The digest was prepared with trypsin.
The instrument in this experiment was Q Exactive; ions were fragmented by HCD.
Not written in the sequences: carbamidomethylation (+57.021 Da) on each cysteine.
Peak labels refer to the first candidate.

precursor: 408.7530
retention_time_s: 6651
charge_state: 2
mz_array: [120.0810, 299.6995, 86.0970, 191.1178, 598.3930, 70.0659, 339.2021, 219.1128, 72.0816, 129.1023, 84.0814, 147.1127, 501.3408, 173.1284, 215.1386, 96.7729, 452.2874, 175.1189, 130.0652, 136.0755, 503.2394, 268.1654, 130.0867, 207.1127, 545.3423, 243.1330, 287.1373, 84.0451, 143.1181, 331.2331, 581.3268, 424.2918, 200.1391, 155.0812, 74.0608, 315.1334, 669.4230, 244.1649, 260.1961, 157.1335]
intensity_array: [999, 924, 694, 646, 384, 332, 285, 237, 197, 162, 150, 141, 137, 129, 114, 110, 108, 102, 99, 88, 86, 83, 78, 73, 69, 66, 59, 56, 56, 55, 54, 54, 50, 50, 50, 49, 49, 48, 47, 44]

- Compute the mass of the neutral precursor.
  It comes to 815.491 Da, via (m/z − 1.00728) × 2.

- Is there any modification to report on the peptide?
  Negative.

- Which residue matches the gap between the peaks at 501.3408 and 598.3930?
  The two peaks differ by 97.0522; this matches proline (P), residue mass 97.0528.

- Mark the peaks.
  y(1) +K (147.1127), y(2) +I (260.1961), y(3) +A (331.2331), y(5) +GL (501.3408), y(6) +P (598.3930), y(6)++ (299.6995), y(7) +A (669.4230), b(2) +FA (219.1128), y(1)-H2O (129.1023), y(1)-NH3 (130.0867), a(2) (191.1178), internal-PG (155.0812), internal-PGL (268.1654), internal-APGL (339.2021), internal-PGLAI (452.2874), P immonium (70.0659), K-NH3 immonium (84.0814), L/I immonium (86.0970), F immonium (120.0810)

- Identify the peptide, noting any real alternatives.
  * FAPGLAIK (prob. 0.99)

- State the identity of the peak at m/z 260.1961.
  The identity of the m/z 260.1961 peak is y(2): the last 2 residues (IK), charge 1+.

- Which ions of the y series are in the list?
  y1, y2, y3, y5, y6 and y7.

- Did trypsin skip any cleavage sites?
  None present.